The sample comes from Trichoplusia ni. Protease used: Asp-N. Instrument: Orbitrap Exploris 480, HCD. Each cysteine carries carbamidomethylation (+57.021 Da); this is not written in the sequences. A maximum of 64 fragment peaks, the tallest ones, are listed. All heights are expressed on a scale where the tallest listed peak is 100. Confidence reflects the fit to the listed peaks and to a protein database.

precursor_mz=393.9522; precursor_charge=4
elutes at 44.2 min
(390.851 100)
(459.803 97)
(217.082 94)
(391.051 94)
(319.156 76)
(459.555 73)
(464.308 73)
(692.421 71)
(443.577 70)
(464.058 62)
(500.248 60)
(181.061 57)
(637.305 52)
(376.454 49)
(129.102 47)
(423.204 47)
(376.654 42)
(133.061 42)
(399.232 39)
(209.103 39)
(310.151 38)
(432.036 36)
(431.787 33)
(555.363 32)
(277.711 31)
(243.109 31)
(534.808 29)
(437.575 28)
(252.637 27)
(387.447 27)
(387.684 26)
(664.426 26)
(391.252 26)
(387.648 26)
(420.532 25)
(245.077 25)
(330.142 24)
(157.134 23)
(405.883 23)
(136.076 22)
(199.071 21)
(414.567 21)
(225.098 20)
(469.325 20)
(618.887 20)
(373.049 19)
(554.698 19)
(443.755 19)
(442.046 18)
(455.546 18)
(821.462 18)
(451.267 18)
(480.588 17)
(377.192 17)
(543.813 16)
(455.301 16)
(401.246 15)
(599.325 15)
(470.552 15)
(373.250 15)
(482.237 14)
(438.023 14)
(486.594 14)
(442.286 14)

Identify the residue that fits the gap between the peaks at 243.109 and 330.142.
The difference is 87.033, which corresponds to serine (S), residue mass 87.032.

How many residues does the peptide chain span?
It contains 14 residues.

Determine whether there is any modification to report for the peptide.
Nope.

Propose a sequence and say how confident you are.
DELRTLAHHGLSHS (99%)

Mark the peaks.
217.082 = a2, 225.098 = y2-H2O, 243.109 = y2, 245.077 = b2, 310.151 = y6-H2O++, 319.156 = y6++, 330.142 = y3, 387.684 = y7++, 399.232 = internal ELR, 405.883 = y11+++, 423.204 = y8++, 443.577 = y12+++, 482.237 = y5-H2O, 486.594 = y13+++, 500.248 = y5, 637.305 = y6

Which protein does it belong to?
Beta-galactosidase (LOC113504558, A0A7E5WQU6), residues 1262 to 1275 (shared; other genes: 1).